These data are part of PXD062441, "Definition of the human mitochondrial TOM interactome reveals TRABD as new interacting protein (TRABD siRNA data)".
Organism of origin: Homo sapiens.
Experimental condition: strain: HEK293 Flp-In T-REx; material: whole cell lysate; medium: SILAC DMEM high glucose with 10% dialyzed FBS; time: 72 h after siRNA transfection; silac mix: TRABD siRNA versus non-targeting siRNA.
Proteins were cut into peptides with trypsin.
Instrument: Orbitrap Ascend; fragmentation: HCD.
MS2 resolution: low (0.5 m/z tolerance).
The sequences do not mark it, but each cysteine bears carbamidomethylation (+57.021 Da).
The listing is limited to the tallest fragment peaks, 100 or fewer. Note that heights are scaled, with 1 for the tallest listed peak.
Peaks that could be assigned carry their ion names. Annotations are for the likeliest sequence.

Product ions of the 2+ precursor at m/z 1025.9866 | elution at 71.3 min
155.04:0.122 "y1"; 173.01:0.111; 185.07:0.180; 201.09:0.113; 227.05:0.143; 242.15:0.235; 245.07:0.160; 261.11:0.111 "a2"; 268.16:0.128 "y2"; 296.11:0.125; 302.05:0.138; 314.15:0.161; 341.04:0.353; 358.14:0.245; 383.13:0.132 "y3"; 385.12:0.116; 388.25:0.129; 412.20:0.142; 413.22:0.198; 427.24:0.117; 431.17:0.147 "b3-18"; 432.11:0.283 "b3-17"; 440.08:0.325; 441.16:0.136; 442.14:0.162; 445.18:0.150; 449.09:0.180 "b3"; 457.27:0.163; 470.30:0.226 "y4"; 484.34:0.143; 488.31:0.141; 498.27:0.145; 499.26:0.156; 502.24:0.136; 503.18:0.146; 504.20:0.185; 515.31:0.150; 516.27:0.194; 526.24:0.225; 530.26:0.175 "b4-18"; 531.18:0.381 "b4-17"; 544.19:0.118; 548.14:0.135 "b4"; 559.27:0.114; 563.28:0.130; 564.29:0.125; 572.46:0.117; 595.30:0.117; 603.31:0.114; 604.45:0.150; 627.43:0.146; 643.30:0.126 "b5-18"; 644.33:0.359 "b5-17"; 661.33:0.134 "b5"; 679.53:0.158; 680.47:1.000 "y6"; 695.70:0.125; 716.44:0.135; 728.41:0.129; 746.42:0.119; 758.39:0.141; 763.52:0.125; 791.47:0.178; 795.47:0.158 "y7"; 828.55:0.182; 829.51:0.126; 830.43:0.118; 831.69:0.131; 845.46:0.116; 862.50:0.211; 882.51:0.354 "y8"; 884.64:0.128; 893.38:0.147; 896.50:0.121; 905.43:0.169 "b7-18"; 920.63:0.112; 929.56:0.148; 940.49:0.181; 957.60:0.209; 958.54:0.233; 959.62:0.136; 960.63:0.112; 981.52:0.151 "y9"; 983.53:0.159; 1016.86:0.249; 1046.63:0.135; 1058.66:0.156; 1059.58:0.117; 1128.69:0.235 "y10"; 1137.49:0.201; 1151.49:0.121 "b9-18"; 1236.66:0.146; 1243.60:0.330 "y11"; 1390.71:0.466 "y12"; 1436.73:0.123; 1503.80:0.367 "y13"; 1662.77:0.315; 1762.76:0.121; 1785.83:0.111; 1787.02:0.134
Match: QCCVLFDFVSDPLSDLK[+8.0142] [99%]
Calculated monoisotopic mass: 2049.9631 Da; Mass error: -2.2 ppm; Bond coverage: 13 of 16; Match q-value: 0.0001; Order not shown by the fragments: Q1-C3, P12-L13